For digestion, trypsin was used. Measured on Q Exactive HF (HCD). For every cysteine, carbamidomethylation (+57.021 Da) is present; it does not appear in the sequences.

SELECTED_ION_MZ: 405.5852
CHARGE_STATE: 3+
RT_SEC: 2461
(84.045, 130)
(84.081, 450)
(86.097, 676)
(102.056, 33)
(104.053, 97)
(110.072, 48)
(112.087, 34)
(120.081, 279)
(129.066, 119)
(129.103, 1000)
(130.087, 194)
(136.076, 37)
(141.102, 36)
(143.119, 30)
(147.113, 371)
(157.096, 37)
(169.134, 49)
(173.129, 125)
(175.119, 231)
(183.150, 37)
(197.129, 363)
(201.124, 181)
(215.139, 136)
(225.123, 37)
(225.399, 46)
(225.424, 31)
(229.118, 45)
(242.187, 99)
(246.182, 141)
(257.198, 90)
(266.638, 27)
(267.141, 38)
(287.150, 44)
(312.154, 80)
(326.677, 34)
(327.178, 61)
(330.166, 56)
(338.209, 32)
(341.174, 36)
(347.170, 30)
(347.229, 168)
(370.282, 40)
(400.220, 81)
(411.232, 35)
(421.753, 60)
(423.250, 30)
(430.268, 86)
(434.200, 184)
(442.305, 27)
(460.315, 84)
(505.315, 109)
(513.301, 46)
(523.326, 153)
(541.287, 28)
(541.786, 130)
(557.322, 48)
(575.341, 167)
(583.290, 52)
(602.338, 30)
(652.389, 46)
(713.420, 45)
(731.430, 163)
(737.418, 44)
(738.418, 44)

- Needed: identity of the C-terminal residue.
  K, lysine.

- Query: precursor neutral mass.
  It is 1213.734 Da, since (m/z − 1.00728) × 3 gives that value.

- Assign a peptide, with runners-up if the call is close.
  EILKGVDLTVK
Estimated probability: 0.99

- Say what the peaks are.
  m/z 147.113: y1 +K
m/z 246.182: y2 +V
m/z 347.229: y3 +T
m/z 460.315: y4 +L
m/z 575.341: y5 +D
m/z 731.430: y7 +GV
m/z 430.268: y8 2+ +K
m/z 129.103: y1-H2O
m/z 130.087: y1-NH3
m/z 442.305: y4-H2O
m/z 713.420: y7-H2O
m/z 421.753: y8-NH3 2+
m/z 225.123: b2-H2O
m/z 338.209: b3-H2O
m/z 523.326: b5-H2O
m/z 737.418: b7-H2O
m/z 102.056: a1
m/z 215.139: a2
m/z 312.154: internal DLT-H2O
m/z 330.166: internal DLT
m/z 400.220: internal KGVD
m/z 84.045: imm(E-H2O)
m/z 84.081: imm(K-NH3)
m/z 86.097: imm(L/I)

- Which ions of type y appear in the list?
  y1, y2, y3, y4, y5, y7 and y8.

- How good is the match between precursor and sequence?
  With a calculated m/z of 405.5833, the error comes to +4.6 ppm.